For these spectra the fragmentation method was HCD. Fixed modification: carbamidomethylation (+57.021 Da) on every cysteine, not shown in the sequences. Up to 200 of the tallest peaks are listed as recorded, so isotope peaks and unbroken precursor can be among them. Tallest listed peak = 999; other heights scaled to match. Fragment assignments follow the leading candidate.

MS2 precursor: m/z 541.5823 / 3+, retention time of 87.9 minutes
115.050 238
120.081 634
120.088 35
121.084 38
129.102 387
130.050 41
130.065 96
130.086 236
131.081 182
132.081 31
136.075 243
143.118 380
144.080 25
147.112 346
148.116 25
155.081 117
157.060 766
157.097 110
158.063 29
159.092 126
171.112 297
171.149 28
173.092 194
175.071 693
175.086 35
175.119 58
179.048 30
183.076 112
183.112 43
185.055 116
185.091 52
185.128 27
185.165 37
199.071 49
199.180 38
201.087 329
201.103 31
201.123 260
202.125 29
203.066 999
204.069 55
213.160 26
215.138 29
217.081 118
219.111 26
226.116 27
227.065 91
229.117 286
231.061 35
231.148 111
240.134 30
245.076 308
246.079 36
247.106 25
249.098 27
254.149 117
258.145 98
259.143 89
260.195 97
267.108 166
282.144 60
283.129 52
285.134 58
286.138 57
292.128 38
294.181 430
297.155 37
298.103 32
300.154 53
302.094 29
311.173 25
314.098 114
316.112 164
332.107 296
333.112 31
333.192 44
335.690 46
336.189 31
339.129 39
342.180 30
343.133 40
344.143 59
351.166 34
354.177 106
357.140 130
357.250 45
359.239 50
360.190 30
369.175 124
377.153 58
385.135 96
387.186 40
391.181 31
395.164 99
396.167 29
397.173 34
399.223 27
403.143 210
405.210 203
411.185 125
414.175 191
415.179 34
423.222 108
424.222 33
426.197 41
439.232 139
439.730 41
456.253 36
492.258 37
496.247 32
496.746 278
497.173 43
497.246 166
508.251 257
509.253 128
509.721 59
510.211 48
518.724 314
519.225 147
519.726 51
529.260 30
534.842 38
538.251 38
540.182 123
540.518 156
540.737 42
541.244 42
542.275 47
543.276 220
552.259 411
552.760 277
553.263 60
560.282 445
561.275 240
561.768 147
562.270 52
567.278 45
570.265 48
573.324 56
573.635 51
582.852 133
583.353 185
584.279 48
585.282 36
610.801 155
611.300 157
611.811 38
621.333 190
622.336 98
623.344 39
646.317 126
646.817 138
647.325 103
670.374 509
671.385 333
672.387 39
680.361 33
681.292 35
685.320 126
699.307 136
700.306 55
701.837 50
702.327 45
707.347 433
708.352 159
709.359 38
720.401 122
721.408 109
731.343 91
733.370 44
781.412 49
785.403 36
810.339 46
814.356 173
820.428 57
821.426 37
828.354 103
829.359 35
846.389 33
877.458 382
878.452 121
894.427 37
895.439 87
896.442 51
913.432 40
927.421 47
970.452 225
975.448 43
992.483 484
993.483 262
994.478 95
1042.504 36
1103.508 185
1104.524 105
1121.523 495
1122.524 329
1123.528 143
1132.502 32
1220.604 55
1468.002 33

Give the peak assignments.
y(1) = 147.11 | y(2) = 294.18 | y(3) = 423.22 | y(4) = 560.28 | y(5) = 707.35 | y(5)^2+ = 354.18 | y(6) = 820.43 | y(7) = 877.46 | y(7)^2+ = 439.23 | y(8) = 992.48 | y(8)^2+ = 496.75 | y(9) = 1121.52 | y(10) = 1220.60 | y(10)^2+ = 610.80 | y(11)^2+ = 646.32 | b(2) = 203.07 | b(3) = 332.11 | b(4) = 403.14 | y(1)-18 = 129.10 | y(1)-17 = 130.09 | y(3)-18 = 405.21 | y(8)-17 = 975.45 | y(9)-18 = 1103.51 | y(9)-18^2+ = 552.26 | y(12)-18^2+ = 701.84 | y(12)-17^2+ = 702.33 | b(2)-18 = 185.06 | b(3)-18 = 314.10 | b(4)-18 = 385.14 | a(2) = 175.07 | internal-AV-28 = 143.12 | internal-AV = 171.11 | internal-EA-28 = 173.09 | internal-EA-18 = 183.08 | internal-EA = 201.09 | internal-VE-28 = 201.12 | internal-DE-28 = 217.08 | internal-DE-18 = 227.07 | internal-VE = 229.12 | internal-DE = 245.08 | internal-HE-18 = 249.10 | internal-HE = 267.11 | internal-EAV-18 = 282.14 | internal-FH = 285.13 | internal-DGL = 286.14 | internal-DEA-18 = 298.10 | internal-EAV = 300.15 | internal-DEA = 316.11 | internal-VED = 344.14 | internal-FHE-18 = 396.17 | internal-FHE = 414.18 | internal-DEAV = 415.18 | imm F = 120.08 | imm F isotope = 121.08 | y(1) isotope = 148.12 | internal-VE-28 isotope = 202.13 | b(2) isotope = 204.07 | internal-DE isotope = 246.08 | b(3) isotope = 333.11 | y(3) isotope = 424.22 | y(7)^2+ isotope = 439.73 | y(8)^2+ isotope = 497.25 | y(9)-18^2+ isotope = 552.76 | y(9)-18^2+ 2nd isotope = 553.26 | y(10)^2+ isotope = 611.30 | y(11)^2+ isotope = 646.82 | y(5) isotope = 708.35 | y(5) 2nd isotope = 709.36 | y(6) isotope = 821.43 | y(8) isotope = 993.48 | y(9) isotope = 1122.52 | y(9) 2nd isotope = 1123.53

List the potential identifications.
SDEAVEDGLFHEFK (prob. 99%)

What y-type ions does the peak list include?
y1, y2, y3, y4, y5, y6, y7, y8, y9, y10 and y11.

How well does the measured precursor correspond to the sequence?
The m/z calculates to 541.5826, so the error is -0.6 ppm.

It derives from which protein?
RNA-binding protein 15 (RBM15, Q96T37), residues 182 to 195.

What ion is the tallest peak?
m/z 203.066 is b(2): the first 2 residues (SD), charge 1+.